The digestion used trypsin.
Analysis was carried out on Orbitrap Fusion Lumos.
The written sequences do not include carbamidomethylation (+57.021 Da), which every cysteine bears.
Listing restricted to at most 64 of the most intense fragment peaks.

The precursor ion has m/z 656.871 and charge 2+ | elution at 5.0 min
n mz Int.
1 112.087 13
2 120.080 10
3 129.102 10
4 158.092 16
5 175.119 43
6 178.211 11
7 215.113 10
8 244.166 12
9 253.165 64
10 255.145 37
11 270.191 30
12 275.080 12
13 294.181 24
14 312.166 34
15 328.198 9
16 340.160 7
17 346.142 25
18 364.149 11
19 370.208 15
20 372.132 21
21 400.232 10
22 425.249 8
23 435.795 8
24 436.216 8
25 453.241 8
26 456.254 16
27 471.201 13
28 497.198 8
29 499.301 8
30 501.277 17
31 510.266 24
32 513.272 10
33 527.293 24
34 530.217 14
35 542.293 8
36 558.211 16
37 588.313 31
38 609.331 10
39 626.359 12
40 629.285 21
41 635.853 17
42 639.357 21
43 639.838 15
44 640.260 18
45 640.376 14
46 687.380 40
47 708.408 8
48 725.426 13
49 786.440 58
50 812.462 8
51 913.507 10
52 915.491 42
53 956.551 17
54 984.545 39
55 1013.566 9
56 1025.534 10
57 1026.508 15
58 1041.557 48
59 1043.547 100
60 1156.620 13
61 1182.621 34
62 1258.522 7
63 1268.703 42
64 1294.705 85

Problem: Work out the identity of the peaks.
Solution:
175.119: y1 +R
400.232: y4 +AGP
501.277: y5 +T
588.313: y6 +S
687.380: y7 +V
786.440: y8 +V
915.491: y9 +E
1043.547: y10 +Q
270.191: b2 +LR
527.293: b4 +QE
626.359: b5 +V
725.426: b6 +V
812.462: b7 +S
913.507: b8 +T
984.545: b9 +A
1041.557: b10 +G
158.092: y1-NH3
255.145: y2-NH3
312.166: y3-NH3
1025.534: y10-H2O
1026.508: y10-NH3
513.272: y10-H2O++
1182.621: y11-NH3
253.165: b2-NH3
510.266: b4-NH3
609.331: b5-NH3
708.408: b6-NH3
499.301: a4
956.551: a9
1013.566: a10
112.087: imm R-NH3

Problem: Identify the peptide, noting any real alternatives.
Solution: LRQEVVSTAGPR
Estimated confidence: 99%
Other possibilities: none found

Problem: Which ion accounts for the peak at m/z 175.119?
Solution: m/z 175.119 is y1: the last residue (R), charge 1+.

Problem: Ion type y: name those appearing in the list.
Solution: y1, y4, y5, y6, y7, y8, y9 and y10.

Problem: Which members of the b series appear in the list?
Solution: b2, b4, b5, b6, b7, b8, b9 and b10.

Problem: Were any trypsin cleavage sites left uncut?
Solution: Yes; the enzyme missed 1, after R2.